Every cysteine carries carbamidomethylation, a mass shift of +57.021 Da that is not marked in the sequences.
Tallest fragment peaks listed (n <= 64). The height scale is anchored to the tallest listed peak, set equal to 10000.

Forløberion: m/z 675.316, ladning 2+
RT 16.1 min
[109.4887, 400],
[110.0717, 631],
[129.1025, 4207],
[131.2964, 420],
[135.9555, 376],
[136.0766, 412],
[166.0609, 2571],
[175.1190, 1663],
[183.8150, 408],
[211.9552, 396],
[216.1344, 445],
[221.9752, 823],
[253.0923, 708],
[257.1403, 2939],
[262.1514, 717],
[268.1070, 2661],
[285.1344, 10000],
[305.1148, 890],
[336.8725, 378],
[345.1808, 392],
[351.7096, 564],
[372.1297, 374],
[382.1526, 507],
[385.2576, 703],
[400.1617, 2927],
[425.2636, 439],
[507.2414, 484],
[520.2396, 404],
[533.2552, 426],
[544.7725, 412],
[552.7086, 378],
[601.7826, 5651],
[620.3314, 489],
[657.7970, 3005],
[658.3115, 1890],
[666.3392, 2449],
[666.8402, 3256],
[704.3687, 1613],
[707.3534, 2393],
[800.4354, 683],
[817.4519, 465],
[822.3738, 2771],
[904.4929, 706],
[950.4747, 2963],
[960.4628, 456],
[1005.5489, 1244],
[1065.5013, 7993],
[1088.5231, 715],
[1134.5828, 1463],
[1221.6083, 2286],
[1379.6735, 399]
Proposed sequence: FHDKDSLNMSR
How sure: secure
PTMs: none | Monoisotopic mass: 1348.6194 Da | Matched intensity: 52% | Bonds covered: 8 of 10 | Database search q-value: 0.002 | Taxon: Psylliodes chrysocephalus | Neutral mass: 1348.617 Da
Annotation: 175.12 is y(1) | 262.15 is y(2) | 507.24 is y(4) | 707.35 is y(6) | 822.37 is y(7) | 950.47 is y(8) | 1065.50 is y(9) | 533.26 is y(9)++ | 601.78 is y(10)++ | 285.13 is b(2) | 400.16 is b(3) | 382.15 is b(3)-H2O | 257.14 is a(2) | 253.09 is int HD | 110.07 is immonium H

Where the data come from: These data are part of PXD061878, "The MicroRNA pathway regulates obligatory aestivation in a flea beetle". The sample was prepared from Psylliodes chrysocephalus. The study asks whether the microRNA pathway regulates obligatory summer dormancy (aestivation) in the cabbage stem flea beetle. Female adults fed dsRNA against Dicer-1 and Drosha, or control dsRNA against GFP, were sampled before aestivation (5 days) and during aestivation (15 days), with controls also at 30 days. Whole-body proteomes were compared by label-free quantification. Digestion protease: trypsin. The peptide ions were fragmented by HCD; the mass spectrometer was Q Exactive.